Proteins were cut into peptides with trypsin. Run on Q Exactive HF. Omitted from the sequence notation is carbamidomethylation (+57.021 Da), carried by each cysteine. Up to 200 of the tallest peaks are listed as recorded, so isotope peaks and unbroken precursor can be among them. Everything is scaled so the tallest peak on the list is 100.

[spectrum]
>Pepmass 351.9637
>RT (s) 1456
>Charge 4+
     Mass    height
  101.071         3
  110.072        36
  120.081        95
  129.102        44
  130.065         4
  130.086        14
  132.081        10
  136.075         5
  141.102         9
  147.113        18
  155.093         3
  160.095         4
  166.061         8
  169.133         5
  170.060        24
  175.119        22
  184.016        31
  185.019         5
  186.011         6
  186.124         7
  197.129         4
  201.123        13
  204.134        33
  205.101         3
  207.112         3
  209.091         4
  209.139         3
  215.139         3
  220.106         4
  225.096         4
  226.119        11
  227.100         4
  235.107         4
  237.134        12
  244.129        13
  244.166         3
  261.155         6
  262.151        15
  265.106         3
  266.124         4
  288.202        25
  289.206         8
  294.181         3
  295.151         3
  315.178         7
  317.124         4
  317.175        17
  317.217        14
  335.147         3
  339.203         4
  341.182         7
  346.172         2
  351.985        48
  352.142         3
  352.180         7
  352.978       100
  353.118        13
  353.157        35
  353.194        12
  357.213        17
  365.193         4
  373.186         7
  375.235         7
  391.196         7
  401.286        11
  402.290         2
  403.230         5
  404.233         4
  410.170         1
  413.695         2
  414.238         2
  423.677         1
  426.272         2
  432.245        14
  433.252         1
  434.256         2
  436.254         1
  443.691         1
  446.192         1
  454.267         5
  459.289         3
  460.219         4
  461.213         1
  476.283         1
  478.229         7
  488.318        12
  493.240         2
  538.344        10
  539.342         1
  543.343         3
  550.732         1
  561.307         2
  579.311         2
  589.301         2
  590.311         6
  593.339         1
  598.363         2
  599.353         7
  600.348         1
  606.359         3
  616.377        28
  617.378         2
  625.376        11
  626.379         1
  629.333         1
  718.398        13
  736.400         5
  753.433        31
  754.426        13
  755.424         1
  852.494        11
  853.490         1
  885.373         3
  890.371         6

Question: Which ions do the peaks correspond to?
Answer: 175.119 -> y1 +R; 262.151 -> y2 +S; 375.235 -> y3 +L; 488.318 -> y4 +L; 616.377 -> y5 +Q; 753.433 -> y6 +H; 852.494 -> y7 +V; 476.283 -> y8^2 +V; 244.129 -> b2 +KD; 357.213 -> b3 +I; 454.267 -> b4 +P; 598.363 -> y5-18; 599.353 -> y5-17; 736.400 -> y6-17; 226.119 -> b2-18; 227.100 -> b2-17; 339.203 -> b3-18; 436.254 -> b4-18; 426.272 -> a4; 365.193 -> VHQ internal; 433.252 -> PVVH internal; 101.071 -> imm(Q); 110.072 -> imm(H); 617.378 -> y5 M+1; 853.490 -> y7 M+1

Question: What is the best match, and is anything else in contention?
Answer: {"KDIPVVHQLLSR": 0.99}
Likely interfering peptide: DKFSFDLGK [z=3] - 147.113 -> y1; 204.134 -> y2; 317.217 -> y3; 391.196 -> b3; 432.245 -> y4; 478.229 -> b4; 579.311 -> y5